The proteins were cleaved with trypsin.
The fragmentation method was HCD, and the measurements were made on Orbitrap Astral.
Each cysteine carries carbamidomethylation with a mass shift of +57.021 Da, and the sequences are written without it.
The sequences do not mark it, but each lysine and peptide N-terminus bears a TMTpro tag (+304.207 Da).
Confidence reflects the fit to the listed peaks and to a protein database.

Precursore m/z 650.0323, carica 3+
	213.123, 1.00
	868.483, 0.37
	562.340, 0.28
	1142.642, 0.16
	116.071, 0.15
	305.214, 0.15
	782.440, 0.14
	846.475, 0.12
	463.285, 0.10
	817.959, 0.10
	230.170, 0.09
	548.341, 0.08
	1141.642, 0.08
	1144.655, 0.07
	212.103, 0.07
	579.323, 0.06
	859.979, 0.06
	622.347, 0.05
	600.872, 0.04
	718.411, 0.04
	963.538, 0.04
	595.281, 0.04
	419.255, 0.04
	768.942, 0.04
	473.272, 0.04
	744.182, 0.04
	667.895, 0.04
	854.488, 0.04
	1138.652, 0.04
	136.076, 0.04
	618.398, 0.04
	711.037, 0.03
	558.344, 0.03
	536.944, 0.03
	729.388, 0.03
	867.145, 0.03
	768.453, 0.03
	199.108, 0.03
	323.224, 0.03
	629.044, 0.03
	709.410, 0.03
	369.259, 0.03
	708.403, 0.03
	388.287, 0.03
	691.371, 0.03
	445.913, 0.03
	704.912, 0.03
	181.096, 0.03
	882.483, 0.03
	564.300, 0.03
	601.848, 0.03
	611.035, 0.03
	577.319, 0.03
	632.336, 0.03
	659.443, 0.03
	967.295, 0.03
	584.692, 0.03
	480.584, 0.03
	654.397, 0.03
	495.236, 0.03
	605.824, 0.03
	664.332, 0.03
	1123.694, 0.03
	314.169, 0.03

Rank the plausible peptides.
GTPMKPNTQATPP
Match confidence: confident
Could also be: none

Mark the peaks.
116.07 = y1, 181.10 = int TP-H2O, 199.11 = int TP, 212.10 = int PN, 213.12 = y2, 305.21 = cleaved tag, 314.17 = y3, 463.29 = b2, 562.34 = b5++, 667.90 = b7++, 691.37 = b4, 709.41 = b8-H2O++, 718.41 = b8++, 782.44 = b9++, 817.96 = b10++, 868.48 = b11++

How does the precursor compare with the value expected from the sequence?
Calculation gives m/z 650.0321, hence an error of +0.3 ppm.

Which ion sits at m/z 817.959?
The annotation at m/z 817.959 is b10++, which stands for the first 10 residues (GTPMKPNTQA), charge 2+.